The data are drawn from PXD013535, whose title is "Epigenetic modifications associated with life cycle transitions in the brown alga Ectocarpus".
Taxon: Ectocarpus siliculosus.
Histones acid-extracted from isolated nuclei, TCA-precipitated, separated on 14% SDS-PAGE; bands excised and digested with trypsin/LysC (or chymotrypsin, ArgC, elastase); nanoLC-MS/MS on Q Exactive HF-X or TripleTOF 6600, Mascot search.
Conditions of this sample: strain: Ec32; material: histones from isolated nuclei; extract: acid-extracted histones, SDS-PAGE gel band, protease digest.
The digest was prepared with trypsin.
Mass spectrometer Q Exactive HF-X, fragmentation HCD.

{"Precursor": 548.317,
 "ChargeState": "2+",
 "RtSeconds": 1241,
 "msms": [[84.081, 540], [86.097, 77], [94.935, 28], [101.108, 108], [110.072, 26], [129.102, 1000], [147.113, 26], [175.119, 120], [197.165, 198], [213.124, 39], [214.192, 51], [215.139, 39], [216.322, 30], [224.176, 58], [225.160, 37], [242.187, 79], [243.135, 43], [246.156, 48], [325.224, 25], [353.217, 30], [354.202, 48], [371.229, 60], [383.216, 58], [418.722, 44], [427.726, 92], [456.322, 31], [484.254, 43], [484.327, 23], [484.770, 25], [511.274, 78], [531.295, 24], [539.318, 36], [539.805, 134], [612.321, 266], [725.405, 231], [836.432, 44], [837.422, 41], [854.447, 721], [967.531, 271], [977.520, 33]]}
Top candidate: KIEITQHAR (confident)
Molecular formula: C47H82N16O14; Theoretical neutral mass: 1094.6196 Da; Explained intensity: 68%; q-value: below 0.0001; Protein's organism: Ectocarpus siliculosus; Neutral mass: 1094.619 Da; Order taken from the database: none
Peak identities: 175.119 (y1+); 246.156 (y2+); 383.216 (y3+); 511.274 (y4+); 612.321 (y5+); 725.405 (y6+); 854.447 (y7+); 427.726 (y7++); 967.531 (y8+); 242.187 (b2+); 371.229 (b3+); 836.432 (y7-H2O+); 837.422 (y7-NH3+); 418.722 (y7-H2O++); 224.176 (b2-H2O+); 225.160 (b2-NH3+); 353.217 (b3-H2O+); 354.202 (b3-NH3+); 101.108 (a1+); 214.192 (a2+); 539.805 (parent-NH3++); 215.139 (IT internal); 243.135 (IE internal); 84.081 (imm(K-NH3)); 86.097 (imm(L/I)); 110.072 (imm(H))